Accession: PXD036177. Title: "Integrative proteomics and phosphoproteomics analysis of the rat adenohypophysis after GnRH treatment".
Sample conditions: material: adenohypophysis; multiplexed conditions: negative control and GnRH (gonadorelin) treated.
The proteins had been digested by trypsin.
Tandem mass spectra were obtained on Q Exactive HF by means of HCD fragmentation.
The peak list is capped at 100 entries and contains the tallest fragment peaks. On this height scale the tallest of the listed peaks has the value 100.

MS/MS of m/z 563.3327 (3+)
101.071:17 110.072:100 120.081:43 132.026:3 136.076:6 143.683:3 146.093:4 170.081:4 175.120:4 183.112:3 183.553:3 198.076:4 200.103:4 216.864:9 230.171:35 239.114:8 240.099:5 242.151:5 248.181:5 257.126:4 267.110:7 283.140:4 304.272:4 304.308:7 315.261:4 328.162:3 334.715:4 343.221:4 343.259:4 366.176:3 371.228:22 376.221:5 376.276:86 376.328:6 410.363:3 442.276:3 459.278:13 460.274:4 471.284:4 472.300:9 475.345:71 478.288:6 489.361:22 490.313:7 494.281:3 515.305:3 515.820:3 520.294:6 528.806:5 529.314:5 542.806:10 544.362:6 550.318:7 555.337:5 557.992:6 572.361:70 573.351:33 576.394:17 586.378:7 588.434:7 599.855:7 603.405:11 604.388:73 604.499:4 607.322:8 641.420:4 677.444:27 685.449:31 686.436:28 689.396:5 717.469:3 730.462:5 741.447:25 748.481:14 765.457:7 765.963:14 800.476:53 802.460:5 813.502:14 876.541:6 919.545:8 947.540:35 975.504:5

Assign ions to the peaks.
110.072: imm(H)
376.276: y1
604.388: y3
475.345: y2
800.476: b5
120.081: imm(F)
230.171: cleaved tag
947.540: b6
573.351: b3
686.436: b4
741.447: y4
371.228: y4^2
542.806: b7^2
472.300: b2
239.114: internal HE-CO
919.545: a6
607.322: b8^2
586.378: y3-H2O
267.110: internal HE
555.337: b3-H2O
343.259: b1
315.261: a1
366.176: internal HEV

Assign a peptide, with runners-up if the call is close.
[TMT6plex]-IETINFHEVK[TMT6plex] - very strong, 99%

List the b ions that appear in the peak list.
b1, b2, b3, b4, b5, b6, b7 and b8.

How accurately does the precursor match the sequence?
From the calculated m/z, 563.3310, an error of +3.1 ppm follows.

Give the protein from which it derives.
Cleavage and polyadenylation specific factor 3 (Cpsf3, A0A8I5ZTR8), residues 135 to 144.